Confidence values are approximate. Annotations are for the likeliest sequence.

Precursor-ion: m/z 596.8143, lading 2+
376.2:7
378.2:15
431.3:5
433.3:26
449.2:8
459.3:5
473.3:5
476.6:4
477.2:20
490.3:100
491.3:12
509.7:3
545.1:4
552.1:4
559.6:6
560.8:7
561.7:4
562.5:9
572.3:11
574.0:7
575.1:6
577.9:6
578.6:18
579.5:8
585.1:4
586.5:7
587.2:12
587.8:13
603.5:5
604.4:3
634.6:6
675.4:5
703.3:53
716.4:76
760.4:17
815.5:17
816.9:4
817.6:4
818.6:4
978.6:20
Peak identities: 376.2 = y3 +NDK, 433.3 = y4 +G, 490.3 = y5 +G, 716.4 = y7 +II, 815.5 = y8 +V, 978.6 = y9 +Y, 378.2 = b3 +VDY, 477.2 = b4 +V, 703.3 = b6 +II, 760.4 = b7 +G, 817.6 = b8 +G, 473.3 = y5-NH3, 459.3 = b4-H2O, 572.3 = b5-H2O, 675.4 = a6, 587.8 = prec-H2O++, 491.3 = y5 isotope
Best match: VDYVIIGGNDK (0.99)
Modifications: none
Monoisotopic mass: 1191.6136 Da
Error: +0.4 ppm
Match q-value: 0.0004
Taxon: Saccharomyces cerevisiae
Measured neutral mass: 1191.614 Da
Residues the ladder does not order: V1-D2, N9-K11

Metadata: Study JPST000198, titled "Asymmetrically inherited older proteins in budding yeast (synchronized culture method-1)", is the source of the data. Organism: Saccharomyces cerevisiae. Experimental condition: material: mother cells; treatment: alpha-factor synchronization; time: one cell cycle after G1 release; fraction: fraction 2. For digestion, trypsin was used. Tandem mass spectra were obtained on LTQ Orbitrap. The fragment scans are low resolution (about ±0.5 m/z).